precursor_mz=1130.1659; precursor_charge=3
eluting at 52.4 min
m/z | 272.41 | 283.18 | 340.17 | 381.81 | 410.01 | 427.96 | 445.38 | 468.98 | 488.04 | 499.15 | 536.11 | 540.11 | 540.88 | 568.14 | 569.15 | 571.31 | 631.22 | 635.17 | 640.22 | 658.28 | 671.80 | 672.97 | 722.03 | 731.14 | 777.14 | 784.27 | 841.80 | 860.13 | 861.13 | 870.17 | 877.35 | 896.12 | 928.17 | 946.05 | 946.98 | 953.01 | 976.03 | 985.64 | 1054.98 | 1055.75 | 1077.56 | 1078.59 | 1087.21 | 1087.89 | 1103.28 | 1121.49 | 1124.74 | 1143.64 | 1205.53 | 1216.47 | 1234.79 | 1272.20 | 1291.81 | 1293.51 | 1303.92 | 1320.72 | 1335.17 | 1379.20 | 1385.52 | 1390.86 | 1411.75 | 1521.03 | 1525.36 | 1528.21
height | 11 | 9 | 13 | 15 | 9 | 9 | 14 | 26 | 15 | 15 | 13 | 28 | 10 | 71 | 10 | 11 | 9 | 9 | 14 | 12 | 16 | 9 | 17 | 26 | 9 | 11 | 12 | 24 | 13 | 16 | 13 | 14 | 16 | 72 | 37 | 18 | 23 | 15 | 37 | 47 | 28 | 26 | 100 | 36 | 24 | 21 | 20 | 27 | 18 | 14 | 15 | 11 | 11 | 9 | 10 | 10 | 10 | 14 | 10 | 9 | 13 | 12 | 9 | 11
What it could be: none found
Neutral mass: 3387.476 Da

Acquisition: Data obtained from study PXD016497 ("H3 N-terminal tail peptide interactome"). Source organism: Xenopus laevis. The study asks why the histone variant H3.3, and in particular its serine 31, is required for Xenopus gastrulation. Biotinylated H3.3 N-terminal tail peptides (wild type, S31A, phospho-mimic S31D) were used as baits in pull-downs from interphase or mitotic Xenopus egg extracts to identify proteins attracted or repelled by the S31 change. Recorded for this sample: material: egg extract; extract: biotinylated H3.3 N-terminal tail peptide pull-down, streptavidin beads. Digestion of the proteins employed trypsin. Spectra from Orbitrap Fusion, fragmentation method HCD. Expect fragment mass errors of up to 0.5 m/z.